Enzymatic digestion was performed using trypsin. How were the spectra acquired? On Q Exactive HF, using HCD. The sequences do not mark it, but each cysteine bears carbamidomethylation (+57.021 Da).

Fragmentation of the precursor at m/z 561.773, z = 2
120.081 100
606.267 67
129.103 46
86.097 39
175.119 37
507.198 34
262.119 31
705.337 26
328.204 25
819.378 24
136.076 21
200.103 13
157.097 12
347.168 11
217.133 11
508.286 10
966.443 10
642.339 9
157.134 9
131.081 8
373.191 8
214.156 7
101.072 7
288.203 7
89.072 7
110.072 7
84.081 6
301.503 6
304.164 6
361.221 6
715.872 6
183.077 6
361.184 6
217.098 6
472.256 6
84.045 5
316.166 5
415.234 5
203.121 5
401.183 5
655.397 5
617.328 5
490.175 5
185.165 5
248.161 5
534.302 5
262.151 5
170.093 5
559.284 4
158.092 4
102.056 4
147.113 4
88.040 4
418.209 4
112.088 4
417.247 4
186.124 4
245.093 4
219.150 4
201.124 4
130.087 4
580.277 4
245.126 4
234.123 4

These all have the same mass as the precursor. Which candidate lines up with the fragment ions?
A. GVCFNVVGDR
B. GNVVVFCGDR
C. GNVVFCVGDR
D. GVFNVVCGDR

Candidate D: GVFNVVCGDR.

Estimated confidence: 0.99
Ions assigned: {"immonium F": 120.081, "y(5)": 606.267, "a(2)": 129.103, "y(1)": 175.119, "y(4)": 507.198, "int FN": 262.119, "y(6)": 705.337, "y(7)": 819.378, "b(2)": 157.097, "y(3)": 347.168, "y(8)": 966.443, "b(3)": 304.164, "b(4)-NH3": 401.183, "y(4)-NH3": 490.175, "y(1)-NH3": 158.092, "immonium D": 88.040, "b(4)": 418.209, "immonium R-NH3": 112.088, "int FN-CO": 234.123}